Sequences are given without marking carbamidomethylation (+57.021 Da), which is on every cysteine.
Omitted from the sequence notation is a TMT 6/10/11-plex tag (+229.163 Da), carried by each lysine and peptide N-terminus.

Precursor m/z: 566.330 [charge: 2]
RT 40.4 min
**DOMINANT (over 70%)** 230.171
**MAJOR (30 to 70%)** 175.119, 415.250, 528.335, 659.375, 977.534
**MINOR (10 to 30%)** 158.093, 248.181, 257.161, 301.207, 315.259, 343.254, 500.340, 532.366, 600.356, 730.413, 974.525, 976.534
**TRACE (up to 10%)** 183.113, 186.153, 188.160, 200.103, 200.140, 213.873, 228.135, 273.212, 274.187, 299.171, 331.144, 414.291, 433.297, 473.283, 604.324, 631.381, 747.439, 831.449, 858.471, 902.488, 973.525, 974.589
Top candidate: ANLMAQVR (prob. 0.99)
Molecular formula: C45[13C]4H87N14[15N]O13S
Monoisotopic mass: 1130.6433 Da
Intensity explained: 68%
Bond coverage: 7 of 7
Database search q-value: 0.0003
Source protein: Pericentrin (Pcnt, P48725)
Position in protein: 1725-1732
Measured neutral mass: 1130.645 Da
Order taken from the database: none
Assigned peaks:
- y1-NH3, 158.093
- y1, 175.119
- internal AQ, 200.103
- internal NL-CO, 200.140
- internal NL, 228.135
- whole tag, 230.171
- y2-NH3, 257.161
- a1, 273.212
- y2, 274.187
- internal AQV, 299.171
- b1, 301.207
- internal MAQ, 331.144
- b2, 415.250
- y4, 473.283
- a3, 500.340
- b3, 528.335
- y5, 604.324
- a4, 631.381
- b4, 659.375
- b5, 730.413
- y7, 831.449
- b6, 858.471

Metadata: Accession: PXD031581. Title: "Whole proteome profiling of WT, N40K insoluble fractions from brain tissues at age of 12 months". This one is from Mus musculus. Recorded for this sample: run type: fraction series; material: hippocampus; time: 12 months of age; extract: RIPA-insoluble fraction (8 M urea, 2% SDS); tmt mix: wild type and N40K transgenic; fraction: 15. Protein digestion was performed with trypsin. Data were collected with HCD fragmentation on Q Exactive HF.